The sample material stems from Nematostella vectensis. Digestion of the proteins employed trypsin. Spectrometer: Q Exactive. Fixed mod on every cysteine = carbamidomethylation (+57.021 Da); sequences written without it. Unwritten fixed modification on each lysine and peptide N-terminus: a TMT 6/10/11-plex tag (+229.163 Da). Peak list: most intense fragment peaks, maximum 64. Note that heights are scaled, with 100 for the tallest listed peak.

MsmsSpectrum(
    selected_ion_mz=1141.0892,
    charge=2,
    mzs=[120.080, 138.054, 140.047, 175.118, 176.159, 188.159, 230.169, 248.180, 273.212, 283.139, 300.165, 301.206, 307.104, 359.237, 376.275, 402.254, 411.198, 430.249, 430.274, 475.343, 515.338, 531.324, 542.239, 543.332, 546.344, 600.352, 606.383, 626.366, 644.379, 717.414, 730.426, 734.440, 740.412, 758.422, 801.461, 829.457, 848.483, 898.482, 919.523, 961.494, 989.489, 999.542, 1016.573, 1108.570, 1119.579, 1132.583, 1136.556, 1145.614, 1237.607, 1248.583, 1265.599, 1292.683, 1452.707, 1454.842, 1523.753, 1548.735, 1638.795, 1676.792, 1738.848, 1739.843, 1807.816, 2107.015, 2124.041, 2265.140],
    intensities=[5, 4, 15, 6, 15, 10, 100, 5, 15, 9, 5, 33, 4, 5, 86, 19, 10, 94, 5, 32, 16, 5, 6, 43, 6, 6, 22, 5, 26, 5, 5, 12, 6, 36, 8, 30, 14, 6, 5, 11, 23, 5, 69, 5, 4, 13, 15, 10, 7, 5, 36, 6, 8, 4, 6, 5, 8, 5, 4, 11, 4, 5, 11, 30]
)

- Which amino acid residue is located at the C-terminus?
  The residue is lysine (K).

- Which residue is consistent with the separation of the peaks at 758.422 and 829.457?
  The spacing comes out at 71.035. That corresponds to alanine (A), residue mass 71.037.

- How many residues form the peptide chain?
  16 residues.

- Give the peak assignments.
  230.17 whole tag, 430.25 b2, 376.28 y1, 1016.57 y7, 543.33 b3, 1265.60 b9, 758.42 b5, 301.21 b1, 475.34 y2, 829.46 b6, 644.38 b4, 989.49 b7, 606.38 y3, 402.25 a2, 515.34 a3, 273.21 a1, 1136.56 b8, 848.48 y5, 1132.58 precursor-NH3 2+, 734.44 y4, 961.49 a7, 411.20 int. PANQ, 1145.61 y8, 283.14 int. PAN, 801.46 a6, 1452.71 y10, 1237.61 a9, 740.41 b5-H2O, 542.24 int. PANQM, 1523.75 y11, 1292.68 y9, 999.54 y7-NH3, 717.41 y4-NH3, 919.52 y6, 1248.58 b9-NH3, 730.43 a5, 120.08 imm(F), 626.37 b4-H2O, 1738.85 y13

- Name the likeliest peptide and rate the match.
  1. AEITNACFEPANQMVK | high, 99%

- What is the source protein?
  Tubulin alpha chain (NEMVEDRAFT_v1g202466, A7RUT1), residues 289 to 304 (not unique: other genes encoding it, 9).

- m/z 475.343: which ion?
  The signal at m/z 475.343 is annotated y2: the last 2 residues (VK), charge 1+.

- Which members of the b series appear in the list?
  b1, b2, b3, b4, b5, b6, b7, b8 and b9.

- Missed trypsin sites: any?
  None.